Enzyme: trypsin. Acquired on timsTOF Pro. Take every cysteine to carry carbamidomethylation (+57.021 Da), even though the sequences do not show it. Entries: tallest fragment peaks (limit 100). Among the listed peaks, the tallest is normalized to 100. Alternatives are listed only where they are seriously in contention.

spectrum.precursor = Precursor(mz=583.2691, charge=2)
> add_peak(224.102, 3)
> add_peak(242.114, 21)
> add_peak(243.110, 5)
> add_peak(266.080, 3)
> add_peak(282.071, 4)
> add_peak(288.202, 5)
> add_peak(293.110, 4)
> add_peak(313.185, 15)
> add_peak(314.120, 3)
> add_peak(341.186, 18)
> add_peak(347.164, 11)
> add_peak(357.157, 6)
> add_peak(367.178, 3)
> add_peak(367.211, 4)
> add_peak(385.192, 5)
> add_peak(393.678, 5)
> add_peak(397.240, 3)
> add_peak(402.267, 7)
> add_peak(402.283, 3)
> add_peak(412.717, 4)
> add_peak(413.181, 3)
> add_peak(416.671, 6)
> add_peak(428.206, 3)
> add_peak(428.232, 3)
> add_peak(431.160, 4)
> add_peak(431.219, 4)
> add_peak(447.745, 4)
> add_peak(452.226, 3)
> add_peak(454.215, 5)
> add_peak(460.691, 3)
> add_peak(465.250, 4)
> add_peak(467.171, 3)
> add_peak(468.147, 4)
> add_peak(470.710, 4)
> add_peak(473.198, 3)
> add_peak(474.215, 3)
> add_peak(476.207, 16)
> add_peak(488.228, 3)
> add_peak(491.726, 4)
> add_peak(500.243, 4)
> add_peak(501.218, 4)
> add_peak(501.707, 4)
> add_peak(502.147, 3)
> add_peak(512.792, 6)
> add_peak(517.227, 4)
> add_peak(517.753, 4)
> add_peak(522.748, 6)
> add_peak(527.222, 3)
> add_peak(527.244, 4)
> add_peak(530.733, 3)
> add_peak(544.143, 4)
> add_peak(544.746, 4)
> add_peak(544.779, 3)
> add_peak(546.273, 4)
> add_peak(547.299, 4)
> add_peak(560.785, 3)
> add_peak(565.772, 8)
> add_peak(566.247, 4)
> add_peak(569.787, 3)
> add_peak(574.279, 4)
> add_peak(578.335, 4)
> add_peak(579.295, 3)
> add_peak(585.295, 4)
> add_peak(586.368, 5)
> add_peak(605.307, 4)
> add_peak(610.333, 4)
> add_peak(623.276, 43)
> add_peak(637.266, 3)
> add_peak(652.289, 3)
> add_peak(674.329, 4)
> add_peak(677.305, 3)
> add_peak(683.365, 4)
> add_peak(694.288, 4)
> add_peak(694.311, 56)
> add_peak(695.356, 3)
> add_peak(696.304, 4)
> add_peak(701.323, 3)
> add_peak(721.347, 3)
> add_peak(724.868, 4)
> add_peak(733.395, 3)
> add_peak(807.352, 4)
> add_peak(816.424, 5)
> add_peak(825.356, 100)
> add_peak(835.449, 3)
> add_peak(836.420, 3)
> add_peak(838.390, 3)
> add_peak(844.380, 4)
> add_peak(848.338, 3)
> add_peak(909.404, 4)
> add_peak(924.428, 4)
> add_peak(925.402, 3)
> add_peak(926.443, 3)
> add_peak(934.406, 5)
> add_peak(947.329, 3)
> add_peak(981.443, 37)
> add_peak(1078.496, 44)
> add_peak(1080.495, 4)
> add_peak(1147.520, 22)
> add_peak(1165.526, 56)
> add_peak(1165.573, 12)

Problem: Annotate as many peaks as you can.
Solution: 347.16 (y3); 476.21 (y4); 623.28 (y5); 694.31 (y6); 825.36 (y7); 413.18 (y7++); 924.43 (y8); 981.44 (y9); 1078.50 (y10); 242.11 (b3); 341.19 (b4); 934.41 (b9); 807.35 (y7-H2O); 224.10 (b3-H2O); 454.22 (b5-H2O); 313.19 (a4); 1165.53 (p); 385.19 (int(PGVM))

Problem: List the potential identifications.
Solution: SPGVMAFEDGR
Confidence: 0.99
Next best: none in contention